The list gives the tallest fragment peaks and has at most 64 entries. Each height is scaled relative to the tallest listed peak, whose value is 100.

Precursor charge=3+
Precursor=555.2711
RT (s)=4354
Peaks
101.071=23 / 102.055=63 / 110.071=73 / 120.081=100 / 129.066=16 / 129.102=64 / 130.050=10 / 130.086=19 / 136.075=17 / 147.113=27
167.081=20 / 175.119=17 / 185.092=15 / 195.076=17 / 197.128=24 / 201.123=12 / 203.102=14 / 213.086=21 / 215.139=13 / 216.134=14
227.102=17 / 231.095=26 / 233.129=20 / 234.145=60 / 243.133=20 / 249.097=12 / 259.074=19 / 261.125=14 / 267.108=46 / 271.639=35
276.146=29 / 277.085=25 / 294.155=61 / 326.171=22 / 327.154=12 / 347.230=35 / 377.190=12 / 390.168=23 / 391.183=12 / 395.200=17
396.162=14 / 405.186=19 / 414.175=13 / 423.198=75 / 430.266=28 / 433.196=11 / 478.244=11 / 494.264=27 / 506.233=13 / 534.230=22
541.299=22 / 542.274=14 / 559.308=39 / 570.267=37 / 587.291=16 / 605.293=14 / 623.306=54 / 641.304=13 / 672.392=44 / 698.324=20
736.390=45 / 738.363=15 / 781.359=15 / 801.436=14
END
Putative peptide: GVHEFQTEIEM[Oxidation]LSK, very strong
Molecular formula: C72H114N18O25S | Theoretical neutral mass: 1662.7923 Da | Matched intensity: 78% | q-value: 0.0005 | Cleavage: one end was not made by the enzyme | Order taken from the database: G1-H3, T7-E8
What each peak is: 101.071 (immonium Q), 102.055 (immonium E), 110.071 (immonium H), 120.081 (immonium F), 129.102 (a2), 130.086 (y1-NH3), 147.113 (y1), 201.123 (internal LS), 203.102 (internal TE-CO), 213.086 (internal TE-H2O), 215.139 (internal EI-CO), 216.134 (y2-H2O), 231.095 (internal TE), 233.129 (internal M[Oxidation]L-CO), 234.145 (y2), 243.133 (internal EI), 249.097 (internal HE-H2O), 259.074 (internal EM[Oxidation]-H2O), 261.125 (internal M[Oxidation]L), 267.108 (internal HE), 276.146 (b3-H2O), 277.085 (internal EM[Oxidation]), 294.155 (b3), 347.230 (y3), 390.168 (internal IEM[Oxidation]), 391.183 (b7-H2O 2+), 395.200 (a4), 405.186 (b4-H2O), 414.175 (internal HEF), 423.198 (b4), 430.266 (y4-CH4SO), 494.264 (y4), 542.274 (a5), 559.308 (y5-CH4SO), 570.267 (b5), 605.293 (y5-H2O), 623.306 (y5), 672.392 (y6-CH4SO), 698.324 (b6), 736.390 (y6), 781.359 (b7-H2O), 801.436 (y7-CH4SO)

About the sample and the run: The sample is from Arabidopsis thaliana. Sample conditions: genotype: FER-GFP transgenic; treatment: FER-GFP pull-down. The enzyme used for digestion was trypsin. Mass spectrometer Q Exactive Plus, fragmentation HCD.